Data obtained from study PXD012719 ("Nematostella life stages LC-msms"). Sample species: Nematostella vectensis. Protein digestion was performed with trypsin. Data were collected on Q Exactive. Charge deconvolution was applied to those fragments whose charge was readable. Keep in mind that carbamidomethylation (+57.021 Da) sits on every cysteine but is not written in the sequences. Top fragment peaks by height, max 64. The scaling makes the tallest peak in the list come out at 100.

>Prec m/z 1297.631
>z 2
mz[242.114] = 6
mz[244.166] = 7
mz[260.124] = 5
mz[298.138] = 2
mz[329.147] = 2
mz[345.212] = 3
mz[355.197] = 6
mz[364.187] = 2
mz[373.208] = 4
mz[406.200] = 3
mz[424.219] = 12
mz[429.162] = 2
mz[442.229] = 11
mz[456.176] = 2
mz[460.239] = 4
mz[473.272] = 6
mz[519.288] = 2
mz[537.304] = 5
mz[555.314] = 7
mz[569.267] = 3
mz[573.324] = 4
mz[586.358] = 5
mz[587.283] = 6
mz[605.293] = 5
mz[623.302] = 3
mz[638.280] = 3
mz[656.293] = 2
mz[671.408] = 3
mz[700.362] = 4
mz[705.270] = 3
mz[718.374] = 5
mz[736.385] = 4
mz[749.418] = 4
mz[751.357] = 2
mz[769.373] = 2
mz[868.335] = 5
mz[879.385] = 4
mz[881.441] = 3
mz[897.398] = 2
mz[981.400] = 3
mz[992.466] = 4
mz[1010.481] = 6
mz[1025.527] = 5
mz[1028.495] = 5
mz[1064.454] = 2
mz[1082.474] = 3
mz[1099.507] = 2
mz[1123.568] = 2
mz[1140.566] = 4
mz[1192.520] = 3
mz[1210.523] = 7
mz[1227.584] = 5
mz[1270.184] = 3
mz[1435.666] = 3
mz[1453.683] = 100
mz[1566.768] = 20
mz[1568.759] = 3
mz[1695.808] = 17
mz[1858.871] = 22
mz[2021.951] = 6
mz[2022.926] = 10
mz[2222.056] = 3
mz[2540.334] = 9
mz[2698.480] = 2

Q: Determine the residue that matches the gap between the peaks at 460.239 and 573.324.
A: Observed difference: 113.085. Matching residue: leucine or isoleucine (L/I). Residue mass: 113.084.

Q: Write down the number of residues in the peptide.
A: Number of residues: 22.

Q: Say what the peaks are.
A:
244.166: y2+ +PK
473.272: y4+ +TQ
586.358: y5+ +I
749.418: y6+ +Y
1025.527: y8+ +FE
1140.566: y9+ +D
1227.584: y10+ +S
1453.683: y12+ +PE
1566.768: y13+ +L
1695.808: y14+ +E
1858.871: y15+ +Y
2021.951: y16+ +Y
2222.056: y18+ +SL
260.124: b3+ +STA
373.208: b4+ +I
460.239: b5+ +S
573.324: b6+ +L
736.385: b7+ +Y
1028.495: b9+ +YE
1435.666: y12-H2O+
242.114: b3-H2O+
355.197: b4-H2O+
442.229: b5-H2O+
555.314: b6-H2O+
718.374: b7-H2O+
881.441: b8-H2O+
1010.481: b9-H2O+
1123.568: b10-H2O+
345.212: a4+
364.187: int(SLY)
406.200: int(YEL)
429.162: int(PESD)
456.176: int(YYE)
705.270: int(PESDFE)

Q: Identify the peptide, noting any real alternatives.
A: STAISLYYELPESDFEYITQPK
Conf.: very high, 98%